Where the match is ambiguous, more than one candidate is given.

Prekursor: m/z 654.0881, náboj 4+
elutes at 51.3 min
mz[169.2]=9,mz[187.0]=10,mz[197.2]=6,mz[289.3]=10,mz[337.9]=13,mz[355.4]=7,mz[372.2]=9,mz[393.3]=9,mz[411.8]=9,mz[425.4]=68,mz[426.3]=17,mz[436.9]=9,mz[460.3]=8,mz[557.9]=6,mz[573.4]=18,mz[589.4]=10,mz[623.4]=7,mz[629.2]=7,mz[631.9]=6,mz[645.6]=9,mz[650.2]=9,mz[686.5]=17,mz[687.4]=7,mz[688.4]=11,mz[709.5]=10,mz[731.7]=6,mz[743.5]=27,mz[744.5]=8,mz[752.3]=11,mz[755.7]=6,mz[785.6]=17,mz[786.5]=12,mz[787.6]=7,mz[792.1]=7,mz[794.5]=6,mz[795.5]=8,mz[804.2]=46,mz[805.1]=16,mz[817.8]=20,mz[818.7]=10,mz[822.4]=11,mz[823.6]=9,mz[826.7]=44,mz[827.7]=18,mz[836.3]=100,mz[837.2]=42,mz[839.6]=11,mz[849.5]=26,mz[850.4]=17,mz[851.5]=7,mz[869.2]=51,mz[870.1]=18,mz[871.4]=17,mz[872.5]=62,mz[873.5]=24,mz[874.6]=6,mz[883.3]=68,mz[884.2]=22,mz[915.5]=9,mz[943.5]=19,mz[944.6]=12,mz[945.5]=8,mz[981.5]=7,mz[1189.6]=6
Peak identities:
752.3	y6
849.5	y7
425.4	y7++
836.3	y15++
557.9	y15+++
573.4	b5
686.5	b6
743.5	b7
872.5	b8
436.9	b8++
943.5	b9
826.7	b16++
883.3	b17++
589.4	b17+++
915.5	a9
744.5	b7 isotope
850.4	y7 isotope
873.5	b8 isotope
944.6	b9 isotope
Interpretation: TRAEDLGEAPLSRPASIPVEM[Oxidation]TTR, 99%
Chemical formula: C109H185N33O39S
Calculated monoisotopic mass: 2612.3228 Da
Intensity explained: 49%
Backbone bonds with an ion: 8 of 23
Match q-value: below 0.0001
Order not shown by the fragments: T1-D5, P10-S16, V19-R24

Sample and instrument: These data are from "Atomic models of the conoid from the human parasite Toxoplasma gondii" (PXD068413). The origin of the sample is Toxoplasma gondii. Digestion: trypsin. The instrument used was Orbitrap Eclipse. Low-resolution MS/MS; allow 0.5 m/z on fragment masses.